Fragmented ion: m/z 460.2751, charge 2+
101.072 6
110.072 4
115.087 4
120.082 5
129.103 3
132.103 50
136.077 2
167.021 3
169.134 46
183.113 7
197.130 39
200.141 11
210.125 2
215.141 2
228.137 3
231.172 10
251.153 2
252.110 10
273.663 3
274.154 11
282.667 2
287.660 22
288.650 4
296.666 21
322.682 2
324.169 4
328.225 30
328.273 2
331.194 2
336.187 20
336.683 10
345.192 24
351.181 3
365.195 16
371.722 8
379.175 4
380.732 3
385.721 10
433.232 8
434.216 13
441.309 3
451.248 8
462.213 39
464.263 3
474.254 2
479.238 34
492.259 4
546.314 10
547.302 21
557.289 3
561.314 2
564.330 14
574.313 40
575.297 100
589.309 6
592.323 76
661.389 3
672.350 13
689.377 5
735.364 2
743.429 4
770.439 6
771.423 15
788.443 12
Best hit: QVNHLPLV (about even, 50%); VQNHLPLV (less likely, 15%)
Observed mass: 918.536 Da
Peak annotations for the leading candidate: b(5)-NH3 at 575.297; b(5) at 592.323; b(5)-H2O at 574.313; b(4)-NH3 at 462.213; b(4) at 479.238; y(3) at 328.225; b(6)²⁺ at 345.192; b(5)-H2O²⁺ at 287.660; b(5)²⁺ at 296.666; b(6)-H2O²⁺ at 336.187; int. NHL at 365.195; a(5) at 564.330; b(6)-NH3 at 672.350; a(2) at 200.141; int. NH at 252.110; y(2) at 231.172; a(1) at 101.072; b(6) at 689.377; b(3)-H2O at 324.169; immonium H at 110.072; int. VNH at 351.181; int. VNHL at 464.263; y(4) at 441.309; b(2) at 228.137; b(2)-H2O at 210.125; int. HL at 251.153

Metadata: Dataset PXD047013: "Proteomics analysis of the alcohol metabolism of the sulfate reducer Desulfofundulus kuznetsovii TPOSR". The sample was taken from Desulfofundulus sp. TPOSR. Digest: trypsin. Recorded with HCD fragmentation (instrument: Orbitrap Exploris 480).